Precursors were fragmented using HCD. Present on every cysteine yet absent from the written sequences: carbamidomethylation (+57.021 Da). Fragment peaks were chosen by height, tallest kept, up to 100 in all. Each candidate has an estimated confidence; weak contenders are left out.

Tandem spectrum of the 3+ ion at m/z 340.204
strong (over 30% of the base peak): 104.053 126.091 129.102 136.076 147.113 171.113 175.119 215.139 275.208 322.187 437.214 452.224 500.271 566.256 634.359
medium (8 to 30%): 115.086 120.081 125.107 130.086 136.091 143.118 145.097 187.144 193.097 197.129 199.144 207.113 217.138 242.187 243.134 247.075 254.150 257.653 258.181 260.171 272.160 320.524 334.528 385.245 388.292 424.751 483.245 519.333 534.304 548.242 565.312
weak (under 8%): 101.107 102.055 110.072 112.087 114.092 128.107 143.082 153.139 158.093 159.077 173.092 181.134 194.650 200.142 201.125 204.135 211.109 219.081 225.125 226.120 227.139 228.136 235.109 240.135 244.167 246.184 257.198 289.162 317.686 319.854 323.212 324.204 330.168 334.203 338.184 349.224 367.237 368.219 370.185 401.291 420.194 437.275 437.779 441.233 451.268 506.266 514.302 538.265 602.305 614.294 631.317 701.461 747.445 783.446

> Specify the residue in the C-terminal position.
Lysine, i.e. K.

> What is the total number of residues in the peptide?
Length: 8 residues.

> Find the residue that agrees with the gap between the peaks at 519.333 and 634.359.
The spacing of 115.026 matches aspartate (D), whose residue mass is 115.027.

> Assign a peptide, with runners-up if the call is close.
1. [Acetyl]-KTLDMIKK, very high

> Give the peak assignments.
101.11 imm K | 104.05 imm M | 129.10 y1-18 | 130.09 y1-17 | 143.12 a1 | 147.11 y1 | 171.11 b1 | 194.65 y3(2+) | 244.17 a2 | 254.15 b2-18 | 257.20 y2-18 | 258.18 y2-17 | 260.17 y4(2+) | 272.16 b2 | 275.21 y2 | 317.69 y5(2+) | 330.17 int(TLD) | 334.20 prec-18(3+) | 334.53 prec-17(3+) | 367.24 b3-18 | 368.22 b3-17 | 385.25 b3 | 388.29 y3 | 424.75 y7(2+) | 483.25 b4-17 | 500.27 b4 | 519.33 y4 | 631.32 b5 | 634.36 y5 | 747.45 y6

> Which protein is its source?
Putative endoplasmin-like protein (HSP90B2P, Q58FF3), residues 124 to 131; number of other genes with the same peptide: 1.

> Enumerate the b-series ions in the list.
b1, b2, b3, b4 and b5.

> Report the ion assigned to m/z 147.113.
Ion y1 is the peak at m/z 147.113: the last residue (K), charge 1+.

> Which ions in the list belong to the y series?
y1, y2, y3, y4, y5, y6 and y7.